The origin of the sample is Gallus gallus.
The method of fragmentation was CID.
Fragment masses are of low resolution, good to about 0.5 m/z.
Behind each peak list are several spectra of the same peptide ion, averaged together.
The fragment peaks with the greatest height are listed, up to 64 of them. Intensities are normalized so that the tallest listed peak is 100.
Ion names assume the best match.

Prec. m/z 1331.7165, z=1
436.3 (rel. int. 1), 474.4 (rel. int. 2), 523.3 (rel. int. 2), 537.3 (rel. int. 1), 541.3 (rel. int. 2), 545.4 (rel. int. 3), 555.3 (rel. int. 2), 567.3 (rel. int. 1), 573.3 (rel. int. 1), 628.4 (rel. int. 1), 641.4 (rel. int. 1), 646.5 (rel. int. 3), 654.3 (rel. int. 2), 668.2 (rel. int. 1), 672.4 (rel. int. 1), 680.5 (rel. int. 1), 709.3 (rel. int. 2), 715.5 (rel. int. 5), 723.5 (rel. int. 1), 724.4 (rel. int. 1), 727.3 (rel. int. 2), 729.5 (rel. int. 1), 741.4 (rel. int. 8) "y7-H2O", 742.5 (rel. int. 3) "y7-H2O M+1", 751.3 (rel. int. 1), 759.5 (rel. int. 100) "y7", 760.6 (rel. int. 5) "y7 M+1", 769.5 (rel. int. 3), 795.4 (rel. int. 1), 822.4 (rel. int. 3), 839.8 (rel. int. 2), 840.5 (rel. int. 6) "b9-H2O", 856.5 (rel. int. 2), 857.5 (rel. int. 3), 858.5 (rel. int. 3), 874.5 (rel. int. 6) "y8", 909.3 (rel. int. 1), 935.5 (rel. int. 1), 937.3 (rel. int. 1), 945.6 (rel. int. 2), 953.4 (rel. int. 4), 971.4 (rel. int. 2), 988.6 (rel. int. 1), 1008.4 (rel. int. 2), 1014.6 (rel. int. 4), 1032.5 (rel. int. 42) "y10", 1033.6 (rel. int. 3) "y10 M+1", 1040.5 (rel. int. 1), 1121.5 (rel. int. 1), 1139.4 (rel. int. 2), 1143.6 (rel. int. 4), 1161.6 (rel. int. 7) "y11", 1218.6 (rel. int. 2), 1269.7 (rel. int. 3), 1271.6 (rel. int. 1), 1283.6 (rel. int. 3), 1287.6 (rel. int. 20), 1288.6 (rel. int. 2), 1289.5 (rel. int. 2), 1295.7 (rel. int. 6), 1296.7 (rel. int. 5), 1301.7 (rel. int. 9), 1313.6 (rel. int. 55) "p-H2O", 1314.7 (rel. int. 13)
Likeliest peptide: LGESADLTAISVR, near certain
PTMs: none; Molecular formula: C56H98N16O21; Share of listed intensity explained: 61%